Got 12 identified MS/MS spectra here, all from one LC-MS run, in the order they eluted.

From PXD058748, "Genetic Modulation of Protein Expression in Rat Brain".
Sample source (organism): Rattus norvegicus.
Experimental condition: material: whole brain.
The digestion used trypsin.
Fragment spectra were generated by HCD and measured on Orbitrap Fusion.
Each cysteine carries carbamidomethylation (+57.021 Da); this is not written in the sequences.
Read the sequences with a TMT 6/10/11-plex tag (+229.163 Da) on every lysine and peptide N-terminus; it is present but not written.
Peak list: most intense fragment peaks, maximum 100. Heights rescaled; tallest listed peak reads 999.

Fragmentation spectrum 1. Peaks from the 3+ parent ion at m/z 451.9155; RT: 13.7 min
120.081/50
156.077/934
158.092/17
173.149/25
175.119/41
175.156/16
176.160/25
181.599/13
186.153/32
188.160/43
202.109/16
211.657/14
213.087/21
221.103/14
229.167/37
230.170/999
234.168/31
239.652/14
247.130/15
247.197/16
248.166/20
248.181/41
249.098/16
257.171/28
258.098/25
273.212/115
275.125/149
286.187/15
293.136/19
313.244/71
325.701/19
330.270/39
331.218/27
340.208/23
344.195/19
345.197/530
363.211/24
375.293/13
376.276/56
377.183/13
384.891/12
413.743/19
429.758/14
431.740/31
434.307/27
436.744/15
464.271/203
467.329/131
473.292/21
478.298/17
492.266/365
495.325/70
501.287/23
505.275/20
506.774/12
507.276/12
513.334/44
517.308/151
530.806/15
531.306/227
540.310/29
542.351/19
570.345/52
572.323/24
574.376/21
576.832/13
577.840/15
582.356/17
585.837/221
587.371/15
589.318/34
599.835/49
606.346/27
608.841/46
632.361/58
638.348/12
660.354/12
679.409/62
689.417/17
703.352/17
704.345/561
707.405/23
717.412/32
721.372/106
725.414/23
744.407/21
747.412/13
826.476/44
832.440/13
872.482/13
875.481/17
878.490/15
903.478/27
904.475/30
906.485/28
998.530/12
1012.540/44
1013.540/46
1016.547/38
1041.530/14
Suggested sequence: DFPDKHH - 0.99
Molecular formula: C56[13C]8H94N14[15N]2O16; Theoretical neutral mass: 1352.7243 Da; Explained intensity: 66%; Protein match: NADH dehydrogenase [ubiquinone] 1 beta subcomplex subunit 6 (Ndufb6, A6IIR1); Protein positions: 122-128
Annotation: 120.081 [immonium F] | 156.077 [y1] | 213.087 [int(PD)] | 230.170 [whole tag] | 275.125 [y2-H2O] | 293.136 [y2] | 325.701 [y3^2] | 345.197 [b1] | 431.740 [y5^2] | 464.271 [a2] | 467.329 [int(KH-CO)] | 473.292 [int(DK)] | 492.266 [b2] | 495.325 [int(KH)] | 505.275 [y6^2] | 531.306 [b5^2] | 570.345 [int(PDK)] | 589.318 [b3] | 599.835 [b6^2] | 704.345 [b4] | 707.405 [int(PDKH)] | 717.412 [int(FPDK)] | 747.412 [y4-H2O]

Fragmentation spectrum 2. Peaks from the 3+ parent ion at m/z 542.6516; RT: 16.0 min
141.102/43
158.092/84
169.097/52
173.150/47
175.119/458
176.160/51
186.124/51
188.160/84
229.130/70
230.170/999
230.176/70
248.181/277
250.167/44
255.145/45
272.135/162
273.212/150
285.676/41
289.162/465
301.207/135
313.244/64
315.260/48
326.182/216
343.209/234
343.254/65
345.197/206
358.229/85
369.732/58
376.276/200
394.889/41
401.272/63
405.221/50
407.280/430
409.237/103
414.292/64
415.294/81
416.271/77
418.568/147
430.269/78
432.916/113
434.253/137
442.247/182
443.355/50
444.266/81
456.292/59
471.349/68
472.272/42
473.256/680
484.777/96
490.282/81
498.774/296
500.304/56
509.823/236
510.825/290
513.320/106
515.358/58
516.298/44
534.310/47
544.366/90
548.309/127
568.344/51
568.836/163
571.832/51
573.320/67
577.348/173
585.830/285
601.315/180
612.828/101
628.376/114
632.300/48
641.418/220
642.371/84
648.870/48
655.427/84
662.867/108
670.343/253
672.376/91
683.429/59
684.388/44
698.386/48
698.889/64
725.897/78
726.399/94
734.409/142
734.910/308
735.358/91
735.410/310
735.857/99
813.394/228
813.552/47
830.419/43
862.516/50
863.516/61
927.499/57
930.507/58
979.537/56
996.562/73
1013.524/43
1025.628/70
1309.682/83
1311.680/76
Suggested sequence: AGDQPDKIPAR - 0.99
Molecular formula: C65[13C]8H122N18[15N]2O21; Theoretical neutral mass: 1624.9302 Da; Explained intensity: 39%; Protein match: Ubiquitin carboxyl-terminal hydrolase 54 (Usp54, Q6IE24); Protein positions: 478-488
Annotation: 158.092 [y1-NH3] | 175.119 [y1] | 229.130 [y2-NH3] | 230.170 [whole tag] | 273.212 [a1] | 301.207 [b1] | 326.182 [y3-NH3] | 343.209 [y3] | 358.229 [b2] | 407.280 [y5^2] | 456.292 [y4] | 473.256 [b3] | 513.320 [y7^2] | 568.344 [y8-H2O^2] | 568.836 [y8-NH3^2] | 573.320 [a4] | 577.348 [y8^2] | 585.830 [b7^2] | 601.315 [b4] | 642.371 [b8^2] | 683.429 [int(PDKI)] | 813.394 [b6] | 813.552 [y5] | 1025.628 [y7]

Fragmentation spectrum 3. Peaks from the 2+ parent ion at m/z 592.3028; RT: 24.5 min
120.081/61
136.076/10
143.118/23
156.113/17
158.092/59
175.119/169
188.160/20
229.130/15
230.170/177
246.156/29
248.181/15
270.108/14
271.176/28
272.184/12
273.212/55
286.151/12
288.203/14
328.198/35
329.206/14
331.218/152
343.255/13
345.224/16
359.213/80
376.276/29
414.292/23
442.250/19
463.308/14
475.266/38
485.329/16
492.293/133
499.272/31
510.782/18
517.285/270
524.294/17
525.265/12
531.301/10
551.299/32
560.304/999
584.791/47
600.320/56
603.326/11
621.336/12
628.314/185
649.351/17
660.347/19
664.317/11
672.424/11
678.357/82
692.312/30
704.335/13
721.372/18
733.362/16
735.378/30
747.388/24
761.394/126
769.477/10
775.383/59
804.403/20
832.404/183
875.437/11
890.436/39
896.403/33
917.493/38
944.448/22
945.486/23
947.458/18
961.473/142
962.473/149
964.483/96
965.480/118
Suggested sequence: EM[Oxidation]GEFGLR - 0.99
Molecular formula: C48[13C]4H83N12[15N]O16S; Theoretical neutral mass: 1182.5906 Da; Explained intensity: 64%; Protein match: Retinal dehydrogenase 2 (Aldh1a2, Q63639); Protein positions: 494-501
Annotation: 120.081 [immonium F] | 158.092 [y1-NH3] | 175.119 [y1] | 230.170 [whole tag] | 271.176 [y2-NH3] | 288.203 [y2] | 328.198 [y3-NH3] | 331.218 [a1] | 345.224 [y3] | 359.213 [b1] | 442.250 [b2-CH4SO] | 475.266 [y4-NH3] | 492.293 [y4] | 499.272 [b3-CH4SO] | 560.304 [parent-CH4SO^2] | 603.326 [y5-H2O] | 621.336 [y5] | 628.314 [b4-CH4SO] | 660.347 [y6-H2O] | 664.317 [a4] | 678.357 [y6] | 692.312 [b4] | 761.394 [y7-CH4SO] | 775.383 [b5-CH4SO] | 832.404 [b6-CH4SO] | 896.403 [b6] | 945.486 [b7-CH4SO]

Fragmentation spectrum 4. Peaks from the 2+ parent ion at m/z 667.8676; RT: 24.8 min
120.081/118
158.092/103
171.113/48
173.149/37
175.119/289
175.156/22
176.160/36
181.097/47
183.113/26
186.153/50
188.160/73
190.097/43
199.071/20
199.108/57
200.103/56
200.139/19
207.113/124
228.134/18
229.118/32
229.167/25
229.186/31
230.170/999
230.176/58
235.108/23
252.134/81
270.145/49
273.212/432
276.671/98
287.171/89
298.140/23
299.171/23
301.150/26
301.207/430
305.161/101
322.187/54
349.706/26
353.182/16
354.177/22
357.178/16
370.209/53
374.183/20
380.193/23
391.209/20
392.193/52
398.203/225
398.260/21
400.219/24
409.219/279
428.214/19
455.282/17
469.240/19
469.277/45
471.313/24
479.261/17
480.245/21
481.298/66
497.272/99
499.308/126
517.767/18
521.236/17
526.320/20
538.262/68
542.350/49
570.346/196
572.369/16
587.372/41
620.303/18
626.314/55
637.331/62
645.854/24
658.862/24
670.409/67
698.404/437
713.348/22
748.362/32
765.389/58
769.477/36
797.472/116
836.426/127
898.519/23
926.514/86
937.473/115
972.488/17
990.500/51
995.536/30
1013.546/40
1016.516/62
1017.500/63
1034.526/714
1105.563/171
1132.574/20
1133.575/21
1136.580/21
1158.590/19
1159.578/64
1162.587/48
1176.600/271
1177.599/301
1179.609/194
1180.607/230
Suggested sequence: APTAQVESFR - 0.99
Molecular formula: C56[13C]4H96N15[15N]O18; Theoretical neutral mass: 1333.7193 Da; Explained intensity: 73%
Annotation: 120.081 [immonium F] | 158.092 [y1-NH3] | 171.113 [int(PT-CO)] | 175.119 [y1] | 181.097 [int(PT-H2O)] | 199.108 [int(PT)] | 200.103 [int(AQ)] | 200.139 [int(QV-CO)] | 207.113 [int(SF-CO)] | 228.134 [int(QV)] | 229.118 [int(VE)] | 230.170 [whole tag] | 235.108 [int(SF)] | 252.134 [int(PTA-H2O)] | 270.145 [int(PTA)] | 273.212 [a1] | 299.171 [int(AQV)] | 301.150 [int(TAQ)] | 301.207 [b1] | 305.161 [y2-NH3] | 322.187 [y2] | 357.178 [int(QVE)] | 391.209 [y3-H2O] | 392.193 [y3-NH3] | 398.203 [int(PTAQ)] | 398.260 [b2] | 400.219 [int(TAQV)] | 409.219 [y3] | 428.214 [int(AQVE)] | 469.240 [y8^2] | 471.313 [a3] | 481.298 [b3-H2O] | 497.272 [int(PTAQV)] | 499.308 [b3] | 517.767 [y9^2] | 521.236 [y4-NH3] | 538.262 [y4] | 542.350 [a4] | 570.346 [b4] | 620.303 [y5-NH3] | 626.314 [int(PTAQVE)] | 637.331 [y5] | 658.862 [parent-H2O^2] | 670.409 [a5] | 698.404 [b5] | 748.362 [y6-NH3] | 765.389 [y6] | 769.477 [a6] | 797.472 [b6] | 836.426 [y7] | 898.519 [a7] | 926.514 [b7] | 937.473 [y8] | 995.536 [b8-H2O] | 1013.546 [b8] | 1016.516 [y9-H2O] | 1017.500 [y9-NH3] | 1034.526 [y9]

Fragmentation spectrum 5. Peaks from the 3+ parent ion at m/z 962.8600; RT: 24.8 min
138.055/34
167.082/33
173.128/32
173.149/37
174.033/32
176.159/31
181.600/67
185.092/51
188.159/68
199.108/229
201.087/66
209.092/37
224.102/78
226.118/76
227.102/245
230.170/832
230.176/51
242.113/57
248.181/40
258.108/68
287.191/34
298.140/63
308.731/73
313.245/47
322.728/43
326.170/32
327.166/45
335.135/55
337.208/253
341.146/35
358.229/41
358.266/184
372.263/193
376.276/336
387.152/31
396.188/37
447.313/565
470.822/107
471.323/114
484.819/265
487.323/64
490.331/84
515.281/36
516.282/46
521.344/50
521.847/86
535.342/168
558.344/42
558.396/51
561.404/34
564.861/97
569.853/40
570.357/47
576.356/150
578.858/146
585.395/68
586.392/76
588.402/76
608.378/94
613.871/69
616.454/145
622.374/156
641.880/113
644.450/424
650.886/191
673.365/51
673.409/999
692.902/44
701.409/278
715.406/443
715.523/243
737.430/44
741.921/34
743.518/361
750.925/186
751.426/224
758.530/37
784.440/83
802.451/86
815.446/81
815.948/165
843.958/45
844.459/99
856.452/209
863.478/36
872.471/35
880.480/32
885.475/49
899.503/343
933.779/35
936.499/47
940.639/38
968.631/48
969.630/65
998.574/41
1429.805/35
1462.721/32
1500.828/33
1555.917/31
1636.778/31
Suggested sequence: GKVPQTSSGEAEGTTVPEPEAK - 0.99
Molecular formula: C116[13C]12H211N28[15N]3O43; Theoretical neutral mass: 2885.5591 Da; Explained intensity: 72%; Protein match: RCSD domain containing 1 (Rcsd1, A0A8I5YCC4); Protein positions: 373-394
Annotation: 199.108 [int(PE-CO)] | 201.087 [int(EA)] | 209.092 [int(PE-H2O)] | 226.118 [int(PQ)] | 227.102 [int(PE)] | 230.170 [whole tag] | 258.108 [int(GEA)] | 287.191 [b1] | 298.140 [int(PEA)] | 322.728 [b2^2] | 326.170 [int(VPE)] | 327.166 [int(PQT)] | 337.208 [y4^2] | 358.266 [y1-H2O] | 372.263 [b3^2] | 376.276 [y1] | 387.152 [int(GEAE)] | 447.313 [y2] | 484.819 [b5^2] | 535.342 [b6^2] | 558.344 [y3-H2O] | 569.853 [b7-H2O^2] | 570.357 [b7-H2O^2 iso1] | 576.356 [y3] | 578.858 [b7^2] | 616.454 [a2] | 622.374 [b8^2] | 641.880 [b9-H2O^2] | 644.450 [b2] | 650.886 [b9^2] | 673.409 [y4] | 715.406 [b10^2] | 715.523 [a3] | 741.921 [b11-H2O^2] | 743.518 [b3] | 750.925 [b11^2] | 751.426 [b11^2 iso1] | 784.440 [y5-H2O] | 802.451 [y5] | 815.446 [b12^2] | 843.958 [b13^2] | 885.475 [b14-H2O^2] | 899.503 [y6] | 936.499 [b15-NH3^2] | 940.639 [a5] | 968.631 [b5] | 998.574 [y7] | 1429.805 [b10]

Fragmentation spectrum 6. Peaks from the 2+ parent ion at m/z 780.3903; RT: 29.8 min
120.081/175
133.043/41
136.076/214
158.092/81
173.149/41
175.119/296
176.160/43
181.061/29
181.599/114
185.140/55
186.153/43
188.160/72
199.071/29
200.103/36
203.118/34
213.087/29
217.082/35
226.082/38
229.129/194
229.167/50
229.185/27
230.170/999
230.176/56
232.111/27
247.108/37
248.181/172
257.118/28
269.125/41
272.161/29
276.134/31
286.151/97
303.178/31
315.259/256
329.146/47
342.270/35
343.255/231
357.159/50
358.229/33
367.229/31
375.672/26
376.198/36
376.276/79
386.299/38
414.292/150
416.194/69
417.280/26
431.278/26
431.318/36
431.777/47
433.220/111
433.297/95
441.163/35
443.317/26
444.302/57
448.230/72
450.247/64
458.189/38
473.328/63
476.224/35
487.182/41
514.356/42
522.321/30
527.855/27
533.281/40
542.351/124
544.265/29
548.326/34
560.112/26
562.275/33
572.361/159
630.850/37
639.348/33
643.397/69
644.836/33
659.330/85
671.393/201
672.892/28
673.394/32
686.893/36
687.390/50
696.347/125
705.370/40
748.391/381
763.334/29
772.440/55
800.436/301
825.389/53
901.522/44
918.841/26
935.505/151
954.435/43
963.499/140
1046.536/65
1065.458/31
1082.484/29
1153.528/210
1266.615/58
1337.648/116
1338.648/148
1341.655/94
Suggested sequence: IAQEEYM[Oxidation]FQR - 0.99
Molecular formula: C66[13C]4H107N16[15N]O21S; Theoretical neutral mass: 1558.7653 Da; Explained intensity: 58%; Protein match: Connector enhancer of kinase suppressor of ras 2 (Cnksr2, Q9Z1T4); Protein positions: 477-486
Annotation: 120.081 [immonium F] | 136.076 [immonium Y] | 158.092 [y1-NH3] | 175.119 [y1] | 230.170 [whole tag] | 286.151 [y2-NH3] | 303.178 [y2] | 315.259 [a1] | 329.146 [int(AQE)] | 343.255 [b1] | 386.299 [a2] | 414.292 [b2] | 433.220 [y3-NH3] | 450.247 [y3] | 458.189 [int(AQEE)] | 514.356 [a3] | 533.281 [y4-CH4SO] | 542.351 [b3] | 643.397 [a4] | 671.393 [b4] | 696.347 [y5-CH4SO] | 748.391 [parent-CH4SO^2] | 772.440 [a5] | 800.436 [b5] | 825.389 [y6-CH4SO] | 935.505 [a6] | 954.435 [y7-CH4SO] | 963.499 [b6] | 1046.536 [b7-CH4SO] | 1082.484 [y8-CH4SO] | 1153.528 [y9-CH4SO]

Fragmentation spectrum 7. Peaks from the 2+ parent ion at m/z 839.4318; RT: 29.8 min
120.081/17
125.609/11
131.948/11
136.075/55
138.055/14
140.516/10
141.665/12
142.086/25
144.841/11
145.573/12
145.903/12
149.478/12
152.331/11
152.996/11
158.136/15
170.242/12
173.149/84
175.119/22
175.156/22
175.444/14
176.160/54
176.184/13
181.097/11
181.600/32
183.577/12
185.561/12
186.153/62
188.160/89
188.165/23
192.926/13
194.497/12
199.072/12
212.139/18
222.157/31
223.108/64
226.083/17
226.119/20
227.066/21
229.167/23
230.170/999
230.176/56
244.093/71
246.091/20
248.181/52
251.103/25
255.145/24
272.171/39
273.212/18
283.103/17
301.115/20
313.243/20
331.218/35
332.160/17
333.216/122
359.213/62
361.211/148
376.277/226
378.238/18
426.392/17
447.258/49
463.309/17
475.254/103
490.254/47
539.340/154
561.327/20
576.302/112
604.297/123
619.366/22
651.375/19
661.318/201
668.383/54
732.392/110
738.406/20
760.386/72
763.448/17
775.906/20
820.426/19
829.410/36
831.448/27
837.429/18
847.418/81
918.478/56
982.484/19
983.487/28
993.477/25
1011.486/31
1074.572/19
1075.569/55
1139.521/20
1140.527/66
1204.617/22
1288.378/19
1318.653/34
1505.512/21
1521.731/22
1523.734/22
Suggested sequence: MNEGVSYEYK - 0.99
Molecular formula: C69[13C]8H118N14[15N]2O23S; Theoretical neutral mass: 1676.8486 Da; Explained intensity: 59%
Annotation: 136.075 [immonium Y] | 230.170 [whole tag] | 283.103 [int(NEG-H2O)] | 301.115 [int(NEG)] | 333.216 [a1] | 361.211 [b1] | 376.277 [y1] | 447.258 [a2] | 475.254 [b2] | 539.340 [y2] | 576.302 [a3] | 604.297 [b3] | 661.318 [b4] | 668.383 [y3] | 732.392 [a5] | 760.386 [b5] | 829.410 [b6-H2O] | 831.448 [y4] | 847.418 [b6] | 918.478 [y5] | 1074.572 [y7] | 1139.521 [b8]

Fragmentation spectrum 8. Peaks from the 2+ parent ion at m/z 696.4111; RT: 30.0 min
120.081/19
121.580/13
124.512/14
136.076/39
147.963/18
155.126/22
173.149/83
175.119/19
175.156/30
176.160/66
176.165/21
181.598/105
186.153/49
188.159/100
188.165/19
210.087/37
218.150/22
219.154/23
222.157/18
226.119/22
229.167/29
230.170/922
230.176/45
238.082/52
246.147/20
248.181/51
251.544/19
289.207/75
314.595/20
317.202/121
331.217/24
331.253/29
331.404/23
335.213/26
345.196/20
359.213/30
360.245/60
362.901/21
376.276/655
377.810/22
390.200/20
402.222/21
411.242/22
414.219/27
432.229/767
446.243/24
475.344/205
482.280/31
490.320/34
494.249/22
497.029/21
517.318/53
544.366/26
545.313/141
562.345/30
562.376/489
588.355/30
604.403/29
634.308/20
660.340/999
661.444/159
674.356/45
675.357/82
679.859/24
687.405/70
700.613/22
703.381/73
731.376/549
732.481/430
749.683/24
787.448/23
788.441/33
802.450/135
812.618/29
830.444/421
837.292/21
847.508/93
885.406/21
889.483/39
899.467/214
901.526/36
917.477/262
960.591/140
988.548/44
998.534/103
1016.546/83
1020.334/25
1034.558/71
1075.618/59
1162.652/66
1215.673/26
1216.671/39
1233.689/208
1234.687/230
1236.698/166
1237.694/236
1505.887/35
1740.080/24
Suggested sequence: SDLDAVSVK - 0.99
Molecular formula: C55[13C]8H108N12[15N]2O20; Theoretical neutral mass: 1390.8073 Da; Explained intensity: 71%; Protein match: Microtubule-actin cross-linking factor 1 (Macf1, D3ZHV2); Protein positions: 1106-1114
Annotation: 230.170 [whole tag] | 289.207 [a1] | 317.202 [b1] | 376.276 [y1] | 414.219 [b2-H2O] | 432.229 [b2] | 475.344 [y2] | 517.318 [a3] | 544.366 [y3-H2O] | 545.313 [b3] | 562.376 [y3] | 660.340 [b4] | 661.444 [y4] | 687.405 [parent-H2O^2] | 703.381 [a5] | 731.376 [b5] | 732.481 [y5] | 802.450 [a6] | 830.444 [b6] | 847.508 [y6] | 889.483 [a7] | 899.467 [b7-H2O] | 917.477 [b7] | 960.591 [y7] | 988.548 [a8] | 998.534 [b8-H2O] | 1016.546 [b8] | 1075.618 [y8]

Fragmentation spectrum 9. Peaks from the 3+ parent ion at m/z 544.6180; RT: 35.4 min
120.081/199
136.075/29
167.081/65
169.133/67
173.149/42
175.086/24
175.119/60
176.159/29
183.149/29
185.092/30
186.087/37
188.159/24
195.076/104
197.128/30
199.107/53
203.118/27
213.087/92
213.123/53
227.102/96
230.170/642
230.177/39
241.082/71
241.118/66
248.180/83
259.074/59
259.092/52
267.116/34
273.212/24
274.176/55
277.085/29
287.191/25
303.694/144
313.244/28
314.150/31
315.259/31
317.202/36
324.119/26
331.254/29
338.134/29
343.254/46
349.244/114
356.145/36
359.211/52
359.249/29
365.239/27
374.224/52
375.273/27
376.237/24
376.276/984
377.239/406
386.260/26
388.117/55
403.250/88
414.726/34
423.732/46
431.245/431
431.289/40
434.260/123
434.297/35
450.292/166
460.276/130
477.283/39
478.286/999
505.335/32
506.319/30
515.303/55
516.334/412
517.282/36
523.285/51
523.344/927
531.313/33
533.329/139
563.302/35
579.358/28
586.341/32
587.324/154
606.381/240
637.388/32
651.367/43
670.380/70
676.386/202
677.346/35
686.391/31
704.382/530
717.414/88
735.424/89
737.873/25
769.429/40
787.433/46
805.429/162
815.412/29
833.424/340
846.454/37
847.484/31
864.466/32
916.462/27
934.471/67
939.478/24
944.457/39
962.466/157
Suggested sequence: FTPEEEM[Oxidation]FK - 0.99
Molecular formula: C69[13C]8H116N12[15N]2O22S; Theoretical neutral mass: 1630.8318 Da; Explained intensity: 64%
Annotation: 120.081 [immonium F] | 199.107 [int(TP)] | 227.102 [int(PE)] | 230.170 [whole tag] | 241.082 [int(EE-H2O)] | 259.074 [int(EM[Oxidation]-H2O)] | 259.092 [int(EE)] | 277.085 [int(EM[Oxidation])] | 338.134 [int(PEE-H2O)] | 349.244 [a1] | 356.145 [int(PEE)] | 359.249 [y1-NH3] | 376.276 [y1] | 377.239 [b1] | 450.292 [a2] | 460.276 [b2-H2O] | 478.286 [b2] | 505.335 [y2-H2O] | 506.319 [y2-NH3] | 523.285 [parent-CH4SO^3] | 523.344 [y2] | 606.381 [y3-CH4SO] | 670.380 [y3] | 676.386 [a4] | 704.382 [b4] | 735.424 [y4-CH4SO] | 805.429 [a5] | 815.412 [b5-H2O] | 833.424 [b5] | 864.466 [y5-CH4SO] | 934.471 [a6] | 944.457 [b6-H2O] | 962.466 [b6]

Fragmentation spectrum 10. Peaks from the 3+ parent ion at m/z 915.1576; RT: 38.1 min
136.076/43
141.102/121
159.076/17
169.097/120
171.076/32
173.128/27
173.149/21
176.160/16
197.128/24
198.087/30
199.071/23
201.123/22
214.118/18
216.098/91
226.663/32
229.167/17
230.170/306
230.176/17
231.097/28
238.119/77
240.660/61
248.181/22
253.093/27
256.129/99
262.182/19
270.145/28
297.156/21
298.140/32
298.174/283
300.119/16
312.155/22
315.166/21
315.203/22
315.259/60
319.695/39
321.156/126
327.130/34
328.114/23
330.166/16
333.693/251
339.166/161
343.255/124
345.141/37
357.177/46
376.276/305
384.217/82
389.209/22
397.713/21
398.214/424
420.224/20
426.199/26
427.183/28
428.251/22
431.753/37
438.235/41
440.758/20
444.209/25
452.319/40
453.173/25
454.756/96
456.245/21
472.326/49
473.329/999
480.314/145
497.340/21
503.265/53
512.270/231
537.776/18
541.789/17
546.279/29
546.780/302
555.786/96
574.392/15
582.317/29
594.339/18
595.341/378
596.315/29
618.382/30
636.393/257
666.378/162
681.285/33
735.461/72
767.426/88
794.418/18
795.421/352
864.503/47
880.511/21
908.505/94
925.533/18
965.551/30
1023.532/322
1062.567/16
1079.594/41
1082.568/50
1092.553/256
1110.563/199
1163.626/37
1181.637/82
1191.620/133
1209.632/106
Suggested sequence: LHDAELDSVPASTVNTEVYPK - 0.99
Molecular formula: C116[13C]8H197N27[15N]2O40; Theoretical neutral mass: 2742.4482 Da; Explained intensity: 86%; Protein match: Synaptosomal-associated protein 29 (Snap29, Q9Z2P6); Protein positions: 170-190
Annotation: 136.076 [immonium Y] | 141.102 [int(PA-CO)] | 159.076 [int(AS)] | 169.097 [int(PA)] | 173.128 [int(TV-CO)] | 197.128 [int(VP)] | 198.087 [int(NT-H2O)] | 201.123 [int(TV)] | 214.118 [int(VN)] | 216.098 [int(NT)] | 230.170 [whole tag] | 231.097 [int(TE)] | 238.119 [int(PAS-H2O)] | 240.660 [b2^2] | 253.093 [int(HD)] | 256.129 [int(PAS)] | 297.156 [int(TVN-H2O)] | 298.174 [b3^2] | 312.155 [int(TEV-H2O)] | 315.166 [int(TVN)] | 315.259 [a1] | 327.130 [int(NTE-H2O)] | 330.166 [int(TEV)] | 333.693 [b4^2] | 343.255 [b1] | 345.141 [int(NTE)] | 357.177 [int(PAST)] | 376.276 [y1] | 389.209 [b5-H2O^2] | 398.214 [b5^2] | 444.209 [int(VNTE)] | 452.319 [a2] | 453.173 [int(HDAE)] | 454.756 [b6^2] | 456.245 [int(PASTV)] | 473.329 [y2] | 480.314 [b2] | 503.265 [b7-H2O^2] | 512.270 [b7^2] | 546.780 [b8-H2O^2] | 555.786 [b8^2] | 595.341 [b3] | 596.315 [b9-H2O^2] | 618.382 [y3-H2O] | 636.393 [y3] | 666.378 [b4] | 735.461 [y4] | 767.426 [a5] | 795.421 [b5] | 864.503 [y5] | 880.511 [a6] | 908.505 [b6] | 965.551 [y6] | 1023.532 [b7] | 1062.567 [y7-NH3] | 1079.594 [y7] | 1082.568 [a8] | 1092.553 [b8-H2O] | 1110.563 [b8] | 1181.637 [a9] | 1191.620 [b9-H2O] | 1209.632 [b9]

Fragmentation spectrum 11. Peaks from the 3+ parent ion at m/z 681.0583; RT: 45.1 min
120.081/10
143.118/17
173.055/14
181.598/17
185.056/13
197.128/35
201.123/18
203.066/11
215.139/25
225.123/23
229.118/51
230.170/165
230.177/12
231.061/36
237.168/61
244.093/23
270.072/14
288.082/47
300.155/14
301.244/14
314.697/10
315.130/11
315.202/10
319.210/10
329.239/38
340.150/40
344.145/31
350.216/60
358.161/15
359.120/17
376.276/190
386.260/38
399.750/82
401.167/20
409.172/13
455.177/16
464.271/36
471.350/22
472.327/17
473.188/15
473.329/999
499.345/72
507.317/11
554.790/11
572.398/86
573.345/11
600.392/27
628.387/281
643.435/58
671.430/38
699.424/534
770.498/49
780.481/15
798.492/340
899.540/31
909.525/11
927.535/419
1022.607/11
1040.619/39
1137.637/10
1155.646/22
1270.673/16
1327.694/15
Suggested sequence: VGLEAVELDDGAAVPK - 0.99
Molecular formula: C85[13C]8H155N19[15N]2O29; Theoretical neutral mass: 2040.1509 Da; Explained intensity: 91%; Protein match: Synaptic vesicle 2-related protein (Svop, Q9Z2I7); Protein positions: 43-58
Annotation: 173.055 [int(DG)] | 197.128 [int(VP)] | 201.123 [int(VE-CO)] | 203.066 [int(DD-CO)] | 229.118 [int(VE)] | 230.170 [whole tag] | 231.061 [int(DD)] | 237.168 [y2^2] | 244.093 [int(DGA)] | 288.082 [int(DDG)] | 300.155 [int(GLE)] | 301.244 [a1] | 315.130 [int(DGAA)] | 329.239 [b1] | 340.150 [int(ELD-H2O)] | 344.145 [int(LDD)] | 358.161 [int(ELD)] | 359.120 [int(DDGA)] | 376.276 [y1] | 386.260 [b2] | 401.167 [int(LDDG)] | 471.350 [a3] | 473.188 [int(ELDD)] | 473.329 [y2] | 499.345 [b3] | 572.398 [y3] | 600.392 [a4] | 628.387 [b4] | 643.435 [y4] | 671.430 [a5] | 699.424 [b5] | 770.498 [a6] | 780.481 [b6-H2O] | 798.492 [b6] | 899.540 [a7] | 909.525 [b7-H2O] | 927.535 [b7] | 1022.607 [b8-H2O] | 1040.619 [b8] | 1137.637 [b9-H2O] | 1155.646 [b9] | 1270.673 [b10] | 1327.694 [b11]

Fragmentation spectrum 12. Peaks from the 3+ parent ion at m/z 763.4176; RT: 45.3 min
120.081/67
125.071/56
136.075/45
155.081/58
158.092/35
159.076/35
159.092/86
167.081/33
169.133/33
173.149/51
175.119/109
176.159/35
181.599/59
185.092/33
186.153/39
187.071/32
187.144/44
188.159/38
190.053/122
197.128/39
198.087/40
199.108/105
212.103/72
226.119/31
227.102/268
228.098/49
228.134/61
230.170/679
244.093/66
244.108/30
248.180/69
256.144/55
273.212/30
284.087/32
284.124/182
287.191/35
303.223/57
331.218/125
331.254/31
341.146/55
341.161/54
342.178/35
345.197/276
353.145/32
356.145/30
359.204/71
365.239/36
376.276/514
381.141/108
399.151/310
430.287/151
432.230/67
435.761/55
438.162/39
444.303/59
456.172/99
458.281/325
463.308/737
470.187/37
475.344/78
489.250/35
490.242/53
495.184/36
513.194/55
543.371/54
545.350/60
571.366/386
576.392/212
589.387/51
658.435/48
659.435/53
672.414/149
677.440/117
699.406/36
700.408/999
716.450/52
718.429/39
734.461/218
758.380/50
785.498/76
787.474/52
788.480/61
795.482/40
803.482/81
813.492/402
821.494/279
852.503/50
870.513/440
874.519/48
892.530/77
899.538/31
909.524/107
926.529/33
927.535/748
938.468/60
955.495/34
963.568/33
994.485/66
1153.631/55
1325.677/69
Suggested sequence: DILELGGPEGDAASGTISK - 0.99
Molecular formula: C93[13C]8H168N22[15N]2O35; Theoretical neutral mass: 2287.2313 Da; Explained intensity: 74%
Annotation: 155.081 [int(GP)] | 159.076 [int(AS)] | 187.071 [int(EG)] | 199.108 [int(PE-CO)] | 212.103 [int(GGP)] | 227.102 [int(PE)] | 228.134 [int(LGG)] | 230.170 [whole tag] | 244.093 [int(GDA)] | 284.124 [int(GPE)] | 341.146 [int(GGPE)] | 345.197 [b1] | 376.276 [y1] | 399.151 [int(PEGD)] | 430.287 [a2] | 458.281 [b2] | 463.308 [y2] | 470.187 [int(PEGDA)] | 543.371 [a3] | 571.366 [b3] | 576.392 [y3] | 659.435 [y4-H2O] | 672.414 [a4] | 677.440 [y4] | 700.408 [b4] | 716.450 [y5-H2O] | 734.461 [y5] | 785.498 [a5] | 795.482 [b5-H2O] | 803.482 [y6-H2O] | 813.492 [b5] | 821.494 [y6] | 852.503 [b6-H2O] | 870.513 [b6] | 874.519 [y7-H2O] | 892.530 [y7] | 899.538 [a7] | 909.524 [b7-H2O] | 927.535 [b7] | 963.568 [y8] | 1153.631 [b9] | 1325.677 [b11]